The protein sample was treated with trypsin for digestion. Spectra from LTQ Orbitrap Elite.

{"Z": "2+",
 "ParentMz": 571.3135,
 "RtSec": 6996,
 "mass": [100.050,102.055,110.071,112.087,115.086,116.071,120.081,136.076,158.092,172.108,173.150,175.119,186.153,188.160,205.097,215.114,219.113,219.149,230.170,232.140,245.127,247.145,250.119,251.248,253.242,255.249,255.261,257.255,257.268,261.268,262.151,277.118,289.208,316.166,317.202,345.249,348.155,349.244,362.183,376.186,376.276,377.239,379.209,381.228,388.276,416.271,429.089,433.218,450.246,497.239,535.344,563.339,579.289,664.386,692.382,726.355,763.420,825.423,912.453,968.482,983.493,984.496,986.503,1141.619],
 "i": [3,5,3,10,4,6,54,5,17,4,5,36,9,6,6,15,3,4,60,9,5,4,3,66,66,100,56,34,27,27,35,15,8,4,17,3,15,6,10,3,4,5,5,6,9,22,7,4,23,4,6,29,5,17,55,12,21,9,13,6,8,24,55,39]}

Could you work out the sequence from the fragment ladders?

The precursor, m/z 571.3135 with charge state 2+, has neutral mass 1140.612 Da.

Reading the y ions from the C-terminus, with water plus a proton (19.018) as the start:
y1 175.119: +156.101 = R
y2 232.140: +57.021 = G
y3 379.209: +147.069 = F
y4 450.246: +71.037 = A
y5 579.289: +129.043 = E
y6 726.355: +147.066 = F
y7 825.423: +99.068 = V
Last y -> MH+ (whole peptide): 316.20 = S with the terminal +229.16

The b-ion series, read from the N-terminus, with a start of 1.007 (one proton):
b1 317.202: +316.195 = S with the terminal +229.16
b2 416.271: +99.069 = V
b3 563.339: +147.068 = F
b4 692.382: +129.043 = E
b5 763.420: +71.038 = A
Beyond the last b ion, up to the whole peptide (MH+, less water): 360.19 = an unassigned stretch

[TMT6plex]-SVFEAFGR matches; calculated mass 1140.613 Da.

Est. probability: 0.99
Peaks accounted for:
m/z 230.17: intact tag
m/z 692.38: b4
m/z 120.08: immonium F
m/z 1141.62: precursor
m/z 175.12: y1
m/z 563.34: b3
m/z 450.25: y4
m/z 416.27: b2
m/z 763.42: b5
m/z 317.20: b1
m/z 664.39: a4
m/z 158.09: y1-NH3
m/z 215.11: y2-NH3
m/z 348.16: int. FEA
m/z 726.36: y6
m/z 112.09: immonium R-NH3
m/z 362.18: y3-NH3
m/z 388.28: a2
m/z 825.42: y7
m/z 232.14: y2
m/z 289.21: a1
m/z 535.34: a3
m/z 379.21: y3
m/z 102.06: immonium E
m/z 579.29: y5
m/z 433.22: y4-NH3
m/z 376.19: int. VFE